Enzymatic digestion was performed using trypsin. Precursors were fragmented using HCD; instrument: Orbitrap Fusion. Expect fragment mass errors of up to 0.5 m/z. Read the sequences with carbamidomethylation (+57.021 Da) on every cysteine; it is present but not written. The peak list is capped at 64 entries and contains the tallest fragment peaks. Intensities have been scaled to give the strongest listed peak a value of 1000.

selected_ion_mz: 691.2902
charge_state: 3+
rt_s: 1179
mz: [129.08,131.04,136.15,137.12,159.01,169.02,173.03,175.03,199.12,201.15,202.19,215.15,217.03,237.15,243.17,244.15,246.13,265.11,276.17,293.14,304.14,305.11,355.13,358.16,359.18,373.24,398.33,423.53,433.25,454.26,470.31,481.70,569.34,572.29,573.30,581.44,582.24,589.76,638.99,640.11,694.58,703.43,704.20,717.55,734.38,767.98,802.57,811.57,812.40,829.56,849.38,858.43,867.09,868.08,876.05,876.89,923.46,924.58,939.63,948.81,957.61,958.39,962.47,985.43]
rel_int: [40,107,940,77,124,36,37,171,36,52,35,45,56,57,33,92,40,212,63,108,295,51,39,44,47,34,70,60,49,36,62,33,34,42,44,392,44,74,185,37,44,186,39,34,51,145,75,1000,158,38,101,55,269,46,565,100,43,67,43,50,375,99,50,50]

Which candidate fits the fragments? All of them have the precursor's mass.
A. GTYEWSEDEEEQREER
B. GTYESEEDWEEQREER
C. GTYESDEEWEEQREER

B, i.e. GTYESEEDWEEQREER. Matching the b and y ions to the spectrum gives 12 for A, 16 for B and 14 for C.

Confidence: very high, 99%
Annotation:
- 131.04: a2
- 136.15: Y immonium
- 175.03: y1
- 304.14: y2
- 581.44: y8²⁺
- 638.99: y9²⁺
- 703.43: y10²⁺
- 767.98: y11²⁺
- 811.57: y12²⁺
- 867.09: y13-H2O²⁺
- 876.05: y13²⁺
- 957.61: y14²⁺